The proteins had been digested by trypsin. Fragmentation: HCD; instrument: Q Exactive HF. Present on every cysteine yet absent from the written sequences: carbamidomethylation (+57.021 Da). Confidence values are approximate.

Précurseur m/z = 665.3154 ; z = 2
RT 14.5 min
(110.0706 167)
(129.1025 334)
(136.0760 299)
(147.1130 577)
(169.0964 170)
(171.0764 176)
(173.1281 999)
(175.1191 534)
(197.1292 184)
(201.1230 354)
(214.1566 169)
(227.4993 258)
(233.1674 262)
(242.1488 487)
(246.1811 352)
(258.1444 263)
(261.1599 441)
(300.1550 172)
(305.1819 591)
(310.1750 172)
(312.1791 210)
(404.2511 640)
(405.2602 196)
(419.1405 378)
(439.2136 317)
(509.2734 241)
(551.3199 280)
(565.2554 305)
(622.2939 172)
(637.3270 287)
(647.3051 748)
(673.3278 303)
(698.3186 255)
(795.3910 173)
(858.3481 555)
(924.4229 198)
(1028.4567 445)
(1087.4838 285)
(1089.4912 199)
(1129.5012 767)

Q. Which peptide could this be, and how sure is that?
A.
* SITGLCQEEHR (confidence 0.99)

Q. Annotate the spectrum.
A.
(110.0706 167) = imm. H
(129.1025 334) = ?
(136.0760 299) = ?
(147.1130 577) = ?
(169.0964 170) = ?
(171.0764 176) = ?
(173.1281 999) = a2
(175.1191 534) = y1
(197.1292 184) = ?
(201.1230 354) = b2
(214.1566 169) = ?
(227.4993 258) = ?
(233.1674 262) = ?
(242.1488 487) = ?
(246.1811 352) = ?
(258.1444 263) = ?
(261.1599 441) = ?
(300.1550 172) = ?
(305.1819 591) = ?
(310.1750 172) = ?
(312.1791 210) = y2
(404.2511 640) = ?
(405.2602 196) = ?
(419.1405 378) = ?
(439.2136 317) = ?
(509.2734 241) = ?
(551.3199 280) = ?
(565.2554 305) = y9^2
(622.2939 172) = ?
(637.3270 287) = ?
(647.3051 748) = ?
(673.3278 303) = ?
(698.3186 255) = y5
(795.3910 173) = ?
(858.3481 555) = y6
(924.4229 198) = ?
(1028.4567 445) = y8
(1087.4838 285) = ?
(1089.4912 199) = ?
(1129.5012 767) = y9

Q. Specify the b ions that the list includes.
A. b2.